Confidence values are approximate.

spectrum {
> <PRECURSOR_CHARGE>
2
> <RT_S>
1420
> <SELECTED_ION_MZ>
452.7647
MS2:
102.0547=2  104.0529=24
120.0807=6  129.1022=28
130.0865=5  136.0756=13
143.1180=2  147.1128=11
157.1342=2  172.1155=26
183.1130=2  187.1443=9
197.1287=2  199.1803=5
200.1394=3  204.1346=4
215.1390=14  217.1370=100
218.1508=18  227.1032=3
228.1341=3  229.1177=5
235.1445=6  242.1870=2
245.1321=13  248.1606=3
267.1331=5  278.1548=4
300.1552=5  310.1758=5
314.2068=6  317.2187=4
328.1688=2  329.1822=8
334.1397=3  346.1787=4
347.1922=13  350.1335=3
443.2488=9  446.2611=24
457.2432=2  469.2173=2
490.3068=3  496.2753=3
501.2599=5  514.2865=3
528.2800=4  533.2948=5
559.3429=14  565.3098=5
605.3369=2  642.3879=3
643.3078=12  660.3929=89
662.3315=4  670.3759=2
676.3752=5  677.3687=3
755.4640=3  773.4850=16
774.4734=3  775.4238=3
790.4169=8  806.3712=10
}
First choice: MITIVEAK (firm)
Modifications: none
Molecular formula: C40H73N9O12S
Theoretical neutral mass: 903.5099 Da
Precursor error: +5.4 ppm
Matched intensity: 67%
Bond coverage: 6 of 7
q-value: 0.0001
Ions assigned: [(147.1128, "y1"), (218.1508, "y2"), (347.1922, "y3"), (446.2611, "y4"), (559.3429, "y5"), (660.3929, "y6"), (245.1321, "b2"), (346.1787, "b3"), (129.1022, "y1-H2O"), (130.0865, "y1-NH3"), (200.1394, "y2-H2O"), (329.1822, "y3-H2O"), (642.3879, "y6-H2O"), (755.4640, "y7-H2O"), (328.1688, "b3-H2O"), (217.1370, "a2"), (187.1443, "int(IT-CO)"), (197.1287, "int(IT-H2O)"), (215.1390, "int(IT)"), (229.1177, "int(VE)"), (300.1552, "int(VEA)"), (314.2068, "int(TIV)"), (443.2488, "int(TIVE)"), (102.0547, "E immonium"), (104.0529, "M immonium")]

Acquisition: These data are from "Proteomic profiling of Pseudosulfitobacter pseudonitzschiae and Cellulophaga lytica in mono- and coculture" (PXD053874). Species listed for the study: Cellulophaga lytica and Pseudosulfitobacter pseudonitzschiae. Sample details: material: cells from agar colonies; medium: RMAR agar (1.2% agar). The peptides result from digestion with trypsin. The instrument was Orbitrap Exploris 480, and the fragmentation method was HCD.